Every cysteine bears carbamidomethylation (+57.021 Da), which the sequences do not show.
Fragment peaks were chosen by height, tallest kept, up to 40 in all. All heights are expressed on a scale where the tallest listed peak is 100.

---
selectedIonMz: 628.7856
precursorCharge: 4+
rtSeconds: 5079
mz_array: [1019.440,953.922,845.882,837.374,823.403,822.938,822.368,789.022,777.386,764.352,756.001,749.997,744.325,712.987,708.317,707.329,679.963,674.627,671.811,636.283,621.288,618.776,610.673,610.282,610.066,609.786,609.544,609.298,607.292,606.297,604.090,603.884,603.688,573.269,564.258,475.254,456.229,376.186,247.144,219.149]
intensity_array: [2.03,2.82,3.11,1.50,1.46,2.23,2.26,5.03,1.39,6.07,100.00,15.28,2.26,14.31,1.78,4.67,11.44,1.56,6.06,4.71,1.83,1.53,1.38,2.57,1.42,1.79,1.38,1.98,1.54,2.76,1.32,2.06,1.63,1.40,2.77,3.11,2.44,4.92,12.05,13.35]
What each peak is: 456.23 = y6²⁺; 621.29 = y9²⁺ +QSD; 671.81 = y10²⁺ +T; 707.33 = y11²⁺ +A; 764.35 = y12²⁺ +N; 845.88 = y13²⁺ +Y; 564.26 = y13³⁺; 953.92 = y15²⁺ +SE; 636.28 = y15³⁺; 1019.44 = y16²⁺ +M; 679.96 = y16³⁺; 712.99 = y17³⁺ +V; 756.00 = y18³⁺ +E; 789.02 = y19³⁺ +V; 247.14 = b2 +FV; 376.19 = b3 +E; 475.25 = b4 +V; 606.30 = b5 +M; 822.37 = b7 +SE; 837.37 = y13-NH3²⁺; 219.15 = a2
Top candidate: FVEVMSEYNATQSDYRERCK
Probability: 99%
Mods: only the fixed ones; Chemical formula: C106H162N30O37S2; Theoretical neutral mass: 2511.1159 Da; Backbone bonds with an ion: 11 of 19; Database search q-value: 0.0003; Source protein: Syntaxin-1A (Stx1a, O35526); Protein positions: 127-146; Organism: Mus musculus; Neutral mass: 2511.113 Da

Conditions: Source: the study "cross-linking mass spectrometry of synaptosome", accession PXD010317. The sample was prepared from Mus musculus. Sample conditions: run type: fraction series; strain: C57BL/6; material: hippocampus; extract: synaptosome fraction; treatment: DSSO cross-linking; fraction: SCX fraction 19. Protease for the digest: trypsin. Spectra were recorded on LTQ Orbitrap Elite using CID fragmentation.